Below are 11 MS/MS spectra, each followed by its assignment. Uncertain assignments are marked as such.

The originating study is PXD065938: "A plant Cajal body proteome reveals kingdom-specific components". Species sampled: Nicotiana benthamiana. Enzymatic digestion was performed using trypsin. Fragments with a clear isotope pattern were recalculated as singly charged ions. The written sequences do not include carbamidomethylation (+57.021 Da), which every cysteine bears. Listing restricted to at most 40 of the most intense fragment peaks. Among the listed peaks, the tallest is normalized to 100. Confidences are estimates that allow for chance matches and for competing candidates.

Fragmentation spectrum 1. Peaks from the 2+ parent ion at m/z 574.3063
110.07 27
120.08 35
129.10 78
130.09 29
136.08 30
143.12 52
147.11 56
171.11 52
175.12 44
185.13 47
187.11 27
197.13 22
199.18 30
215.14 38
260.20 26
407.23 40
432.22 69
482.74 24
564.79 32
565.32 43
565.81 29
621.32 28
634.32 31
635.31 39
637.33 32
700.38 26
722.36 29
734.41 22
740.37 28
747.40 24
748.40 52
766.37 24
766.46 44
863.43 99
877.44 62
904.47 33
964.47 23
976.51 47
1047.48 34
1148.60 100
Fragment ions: 147.11 is y1; 407.23 is y3; 700.38 is y6; 904.47 is y8; 740.37 is b7; 129.10 is y1-H2O; 130.09 is y1-NH3; 722.36 is b7-H2O; 215.14 is a2; 564.79 is p-H2O++; 110.07 is imm. H; 120.08 is imm. F; 136.08 is imm. Y
Top candidate: ELGFHGVPYK selected as M+1 [fair]
Precursor neutral mass: 1146.598 Da (M+1 peak)

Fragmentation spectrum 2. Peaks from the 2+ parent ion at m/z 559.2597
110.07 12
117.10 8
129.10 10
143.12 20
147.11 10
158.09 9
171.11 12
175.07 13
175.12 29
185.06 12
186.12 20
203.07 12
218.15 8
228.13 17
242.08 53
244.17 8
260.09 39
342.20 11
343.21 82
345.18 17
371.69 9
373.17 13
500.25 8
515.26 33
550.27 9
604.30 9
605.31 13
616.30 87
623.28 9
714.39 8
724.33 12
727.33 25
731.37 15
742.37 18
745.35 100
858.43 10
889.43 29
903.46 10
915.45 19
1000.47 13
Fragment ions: 175.12 is y1; 343.21 is y3; 515.26 is y5; 616.30 is y6; 745.35 is y7; 858.43 is y8; 915.45 is y9; 203.07 is b2; 260.09 is b3; 373.17 is b4; 158.09 is y1-NH3; 727.33 is y7-H2O; 185.06 is b2-H2O; 242.08 is b3-H2O; 175.07 is a2; 345.18 is a4; 143.12 is internal GL-CO; 171.11 is internal GL
Top candidate: DSGLQ(deam)TGDPAR [firm]
Chemical formula: C44H72N14O20 | Calculated mass: 1116.5047 Da | Mass error: +0.1 ppm | Precursor neutral mass: 1116.505 Da

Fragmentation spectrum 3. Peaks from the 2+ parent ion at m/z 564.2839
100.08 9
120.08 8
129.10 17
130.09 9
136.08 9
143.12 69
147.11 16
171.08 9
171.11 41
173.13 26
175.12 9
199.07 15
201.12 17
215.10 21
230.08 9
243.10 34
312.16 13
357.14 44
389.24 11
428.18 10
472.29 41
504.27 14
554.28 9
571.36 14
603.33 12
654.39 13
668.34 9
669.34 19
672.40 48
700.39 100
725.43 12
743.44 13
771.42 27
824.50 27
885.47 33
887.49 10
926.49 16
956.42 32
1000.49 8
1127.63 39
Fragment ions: 147.11 is y1; 389.24 is y3; 504.27 is y4; 603.33 is y5; 700.39 is y6; 771.42 is y7; 885.47 is y8; 1000.49 is y9; 243.10 is b2; 357.14 is b3; 428.18 is b4; 129.10 is y1-H2O; 130.09 is y1-NH3; 100.08 is a1; 215.10 is a2; 312.16 is internal PVD; 554.28 is internal PVDLE
Top candidate: (+26)-TDNAPVDLEK [good]
Calculated mass: 1126.5506 Da | Mass error: +2.3 ppm | Precursor neutral mass: 1126.553 Da

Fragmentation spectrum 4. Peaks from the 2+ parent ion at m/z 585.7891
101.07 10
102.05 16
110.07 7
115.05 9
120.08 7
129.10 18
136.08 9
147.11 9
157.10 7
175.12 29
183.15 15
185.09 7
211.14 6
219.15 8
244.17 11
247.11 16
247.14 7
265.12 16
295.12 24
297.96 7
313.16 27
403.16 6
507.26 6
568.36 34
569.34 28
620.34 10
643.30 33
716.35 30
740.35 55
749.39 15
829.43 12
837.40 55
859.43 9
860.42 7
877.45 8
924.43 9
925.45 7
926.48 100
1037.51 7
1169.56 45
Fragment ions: 175.12 is y1; 716.35 is y5; 829.43 is y6; 926.48 is y7; 115.05 is b2; 1037.51 is y8-H2O; 1169.56 is p; 101.07 is imm. Q; 102.05 is imm. E; 110.07 is imm. H; 120.08 is imm. F
Top candidate: GGEPIEQFHR selected as M+1 [good]
Chemical formula: C51H76N16O16 | Calculated mass: 1168.5625 Da | Precursor neutral mass: 1169.564 Da (M+1 peak)
Apparently also in the isolation window: VFSPPPPNCR (2+), giving 247.14 is b2; 643.30 is y5; 740.35 is y6; 837.40 is y7; 924.43 is y8

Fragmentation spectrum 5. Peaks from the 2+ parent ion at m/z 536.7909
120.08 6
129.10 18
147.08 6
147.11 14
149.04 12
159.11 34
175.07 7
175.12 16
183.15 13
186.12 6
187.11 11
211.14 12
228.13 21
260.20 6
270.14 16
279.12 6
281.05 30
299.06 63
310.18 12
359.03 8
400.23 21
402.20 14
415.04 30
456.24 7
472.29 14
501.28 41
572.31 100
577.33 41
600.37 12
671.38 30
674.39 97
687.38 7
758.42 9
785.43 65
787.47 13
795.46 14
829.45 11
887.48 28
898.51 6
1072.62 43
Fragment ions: 175.12 is y1; 400.23 is y4; 501.28 is y5; 671.38 is y7; 785.43 is y8; 898.51 is y9; 175.07 is b2; 402.20 is b4; 270.14 is b3-H2O; 147.08 is a2
Top candidate: SSINVATGPAR [firm]
Chemical formula: C44H77N15O16 | Calculated mass: 1071.5673 Da | Mass error: -0.0 ppm | Precursor neutral mass: 1071.567 Da

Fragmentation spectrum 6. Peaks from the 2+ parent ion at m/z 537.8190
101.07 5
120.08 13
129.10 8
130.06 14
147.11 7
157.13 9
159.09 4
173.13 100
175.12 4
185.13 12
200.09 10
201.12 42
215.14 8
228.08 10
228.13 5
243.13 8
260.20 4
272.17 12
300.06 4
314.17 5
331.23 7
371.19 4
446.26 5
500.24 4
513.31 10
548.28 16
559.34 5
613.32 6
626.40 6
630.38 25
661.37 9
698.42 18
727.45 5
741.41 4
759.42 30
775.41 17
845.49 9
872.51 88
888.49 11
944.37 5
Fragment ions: 175.12 is y1; 272.17 is y2; 548.28 is y4; 661.37 is y5; 775.41 is y6; 888.49 is y7; 185.13 is b2; 157.13 is a2; 120.08 is imm. F
Top candidate: LALNIFEPR selected as M+2 [good]
Chemical formula: C50H81N13O13 | Calculated mass: 1071.6077 Da | Precursor neutral mass: 1073.623 Da (M+2 peak)

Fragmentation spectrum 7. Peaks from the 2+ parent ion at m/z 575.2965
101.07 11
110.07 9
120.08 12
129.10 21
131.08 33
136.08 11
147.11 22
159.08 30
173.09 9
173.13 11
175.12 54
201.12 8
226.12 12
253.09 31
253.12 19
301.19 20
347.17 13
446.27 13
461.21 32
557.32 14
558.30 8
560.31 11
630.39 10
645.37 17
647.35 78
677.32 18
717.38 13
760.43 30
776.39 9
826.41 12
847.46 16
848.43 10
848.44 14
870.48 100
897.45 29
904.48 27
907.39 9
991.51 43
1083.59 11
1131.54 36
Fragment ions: 175.12 is y1; 446.27 is y4; 560.31 is y5; 647.35 is y6; 760.43 is y7; 847.46 is y8; 904.48 is y9; 991.51 is y10; 159.08 is b2; 131.08 is a2
Top candidate: SASGSISNASLR [firm]
Chemical formula: C45H80N16O19 | Calculated mass: 1148.5786 Da | Mass error: -0.1 ppm | Precursor neutral mass: 1148.578 Da

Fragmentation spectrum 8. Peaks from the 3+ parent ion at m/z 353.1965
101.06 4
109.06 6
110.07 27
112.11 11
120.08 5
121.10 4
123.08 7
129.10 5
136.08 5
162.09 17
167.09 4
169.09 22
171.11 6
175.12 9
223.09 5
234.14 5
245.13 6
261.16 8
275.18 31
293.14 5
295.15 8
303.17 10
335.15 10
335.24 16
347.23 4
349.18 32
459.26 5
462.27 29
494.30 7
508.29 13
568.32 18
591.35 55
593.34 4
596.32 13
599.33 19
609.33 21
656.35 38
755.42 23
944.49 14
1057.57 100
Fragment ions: 175.12 is y1; 349.18 is y3; 462.27 is y4; 599.33 is y5; 656.35 is y6; 755.42 is y7; 303.17 is b2; 459.26 is b4; 596.32 is b5; 112.11 is a1; 275.18 is a2; 568.32 is a5; 110.07 is imm. H; 136.08 is imm. Y
Top candidate: (+26)-LYVGHLSSR [fair]
Precursor neutral mass: 1056.568 Da

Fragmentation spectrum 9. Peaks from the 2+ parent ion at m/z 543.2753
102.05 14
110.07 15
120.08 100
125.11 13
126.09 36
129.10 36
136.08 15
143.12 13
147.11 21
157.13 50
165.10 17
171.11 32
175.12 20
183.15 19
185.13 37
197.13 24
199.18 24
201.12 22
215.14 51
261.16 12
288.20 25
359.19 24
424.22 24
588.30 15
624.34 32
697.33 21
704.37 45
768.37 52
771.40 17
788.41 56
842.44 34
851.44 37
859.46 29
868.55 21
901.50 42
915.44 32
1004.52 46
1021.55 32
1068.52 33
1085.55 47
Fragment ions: 175.12 is y1; 697.33 is y5; 768.37 is y6; 915.44 is y7; 171.11 is b1; 704.37 is y6-CH4SO; 851.44 is y7-CH4SO; 143.12 is a1; 1085.55 is p; 102.05 is imm. E; 120.08 is imm. F
Top candidate: (ac)-KFAFVEM(ox)R [good]
Chemical formula: C50H76N12O13S | Calculated mass: 1084.5376 Da | Mass error: -1.4 ppm | Precursor neutral mass: 1084.536 Da

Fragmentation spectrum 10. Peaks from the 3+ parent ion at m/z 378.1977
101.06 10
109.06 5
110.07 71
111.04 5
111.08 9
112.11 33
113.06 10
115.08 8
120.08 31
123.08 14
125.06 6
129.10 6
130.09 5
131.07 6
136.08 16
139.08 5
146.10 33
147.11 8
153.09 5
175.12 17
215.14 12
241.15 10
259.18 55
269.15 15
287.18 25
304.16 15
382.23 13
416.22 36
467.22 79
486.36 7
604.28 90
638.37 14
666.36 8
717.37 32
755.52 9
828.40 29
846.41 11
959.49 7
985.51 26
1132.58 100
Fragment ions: 175.12 is y1; 304.16 is y2; 467.22 is y3; 604.28 is y4; 717.37 is y5; 846.41 is y6; 959.49 is y7; 287.18 is b2; 416.22 is b3; 666.36 is b5; 828.40 is y6-H2O; 146.10 is a1; 259.18 is a2; 638.37 is a5; 1132.58 is p; 110.07 is imm. H; 120.08 is imm. F; 136.08 is imm. Y
Top candidate: (+26)-FLEIHYER [good]
Calculated mass: 1131.5713 Da | Mass error: -0.0 ppm | Precursor neutral mass: 1131.571 Da

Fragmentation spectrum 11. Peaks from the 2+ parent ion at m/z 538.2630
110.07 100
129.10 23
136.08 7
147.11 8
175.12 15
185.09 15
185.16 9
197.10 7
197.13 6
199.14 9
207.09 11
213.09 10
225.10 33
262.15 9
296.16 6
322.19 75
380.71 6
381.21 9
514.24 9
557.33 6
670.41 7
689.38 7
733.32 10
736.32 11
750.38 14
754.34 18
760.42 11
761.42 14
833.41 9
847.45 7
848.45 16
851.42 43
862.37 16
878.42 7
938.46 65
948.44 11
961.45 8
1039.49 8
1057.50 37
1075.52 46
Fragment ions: 175.12 is y1; 322.19 is y2; 851.42 is y7; 938.46 is y8; 225.10 is b2; 754.34 is b7; 833.41 is y7-H2O; 207.09 is b2-H2O; 736.32 is b7-H2O; 197.10 is a2; 1075.52 is p; 110.07 is imm. H
Top candidate: HSAITEDFR [speculative]; or HSAITEFDR [speculative]; or HSYTPDSLR [speculative]
Precursor neutral mass: 1074.511 Da